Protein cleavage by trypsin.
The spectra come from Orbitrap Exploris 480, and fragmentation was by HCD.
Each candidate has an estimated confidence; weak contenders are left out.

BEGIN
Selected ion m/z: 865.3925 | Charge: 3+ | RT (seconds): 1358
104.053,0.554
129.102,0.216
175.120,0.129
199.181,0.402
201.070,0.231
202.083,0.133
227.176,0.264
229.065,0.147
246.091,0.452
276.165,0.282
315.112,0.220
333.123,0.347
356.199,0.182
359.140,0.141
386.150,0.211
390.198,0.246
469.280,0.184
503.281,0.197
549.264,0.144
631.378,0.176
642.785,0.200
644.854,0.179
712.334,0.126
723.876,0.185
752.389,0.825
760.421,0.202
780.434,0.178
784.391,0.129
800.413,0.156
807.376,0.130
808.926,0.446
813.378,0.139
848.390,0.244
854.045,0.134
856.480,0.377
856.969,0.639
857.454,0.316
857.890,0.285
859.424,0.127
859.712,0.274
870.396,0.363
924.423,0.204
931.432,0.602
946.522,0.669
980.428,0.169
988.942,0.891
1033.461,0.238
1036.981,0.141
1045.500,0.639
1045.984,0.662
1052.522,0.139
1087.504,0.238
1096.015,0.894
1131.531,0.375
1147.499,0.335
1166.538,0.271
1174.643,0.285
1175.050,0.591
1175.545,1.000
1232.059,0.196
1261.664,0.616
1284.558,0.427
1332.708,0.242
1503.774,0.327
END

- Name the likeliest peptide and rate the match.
  MNSATLDFTNSKHNYGTYGSTER [secure]

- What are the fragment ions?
  104.053 [immonium M], 175.120 [y1], 202.083 [int. NS], 229.065 [b2-NH3], 246.091 [b2], 315.112 [b3-H2O], 333.123 [b3], 386.150 [b4-H2O], 549.264 [y5], 642.785 [y11²⁺], 712.334 [y6], 807.376 [y14²⁺], 813.378 [y7], 857.890 [y15²⁺], 859.712 [precursor-NH3³⁺], 870.396 [y8], 931.432 [y16²⁺], 980.428 [y17-NH3²⁺], 988.942 [y17²⁺], 1033.461 [y9], 1036.981 [y18-NH3²⁺], 1045.500 [y18²⁺], 1087.504 [y19-NH3²⁺], 1096.015 [y19²⁺], 1131.531 [y20²⁺], 1147.499 [y10], 1166.538 [y21-NH3²⁺], 1175.050 [y21²⁺], 1175.545 [y21²⁺ isotope], 1232.059 [y22²⁺], 1284.558 [y11]